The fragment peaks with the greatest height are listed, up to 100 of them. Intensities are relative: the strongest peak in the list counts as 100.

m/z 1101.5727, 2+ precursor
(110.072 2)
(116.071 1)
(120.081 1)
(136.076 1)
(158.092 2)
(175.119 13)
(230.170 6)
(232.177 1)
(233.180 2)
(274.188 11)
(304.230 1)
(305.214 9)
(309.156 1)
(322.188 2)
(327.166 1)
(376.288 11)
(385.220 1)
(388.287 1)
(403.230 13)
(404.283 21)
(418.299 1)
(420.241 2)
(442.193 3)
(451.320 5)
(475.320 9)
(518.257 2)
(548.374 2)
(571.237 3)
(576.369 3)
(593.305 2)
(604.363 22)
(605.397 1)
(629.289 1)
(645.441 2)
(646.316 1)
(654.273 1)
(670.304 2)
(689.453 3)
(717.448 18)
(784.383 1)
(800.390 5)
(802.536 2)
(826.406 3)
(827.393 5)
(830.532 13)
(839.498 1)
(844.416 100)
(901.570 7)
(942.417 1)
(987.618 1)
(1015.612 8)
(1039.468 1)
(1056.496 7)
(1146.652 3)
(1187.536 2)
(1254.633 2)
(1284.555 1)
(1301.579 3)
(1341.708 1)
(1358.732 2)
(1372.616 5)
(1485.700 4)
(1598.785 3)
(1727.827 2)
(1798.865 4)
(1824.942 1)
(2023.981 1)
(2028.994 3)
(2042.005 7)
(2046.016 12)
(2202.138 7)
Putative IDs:
1. (+304.21)-VAELLANMPDPTQDEVR (near certain)
Molecular formula: C88[13C]7H157N23[15N]2O32S; Calculated monoisotopic mass: 2201.1323 Da; Precursor error: -0.6 ppm; Backbone bonds with an ion: 14 of 16; Precursor neutral mass: 2201.131 Da; Order taken from the database: P9-D10, P11-T12
Peak annotations: 158.09 is y1-NH3, 175.12 is y1, 274.19 is y2, 305.21 is whole tag, 309.16 is internal PTQ-H2O, 327.17 is internal PTQ, 376.29 is a1, 385.22 is y3-H2O, 403.23 is y3, 404.28 is b1, 442.19 is internal DPTQ, 475.32 is b2, 518.26 is y4, 571.24 is internal PTQDE, 576.37 is a3, 604.36 is b3, 629.29 is y5-NH3, 646.32 is y5, 654.27 is internal PDPTQD, 670.30 is internal PTQDEV, 689.45 is a4, 717.45 is b4, 802.54 is a5, 826.41 is y7-H2O, 827.39 is y7-NH3, 830.53 is b5, 844.42 is y7, 901.57 is b6, 942.42 is y8-NH3, 987.62 is a7, 1015.61 is b7, 1039.47 is y9-NH3, 1056.50 is y9, 1146.65 is b8, 1187.54 is y10, 1284.56 is y11-NH3, 1301.58 is y11, 1341.71 is b10-NH3, 1358.73 is b10, 1372.62 is y12, 1485.70 is y13, 1598.79 is y14, 1727.83 is y15, 1798.87 is y16, 2202.14 is precursor

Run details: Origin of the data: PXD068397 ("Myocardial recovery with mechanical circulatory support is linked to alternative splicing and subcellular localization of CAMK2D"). The sample was prepared from Homo sapiens. The protease used was trypsin. Acquired on Q Exactive HF-X. Fragment peaks have been charge-reduced to 1+ wherever their charge could be determined.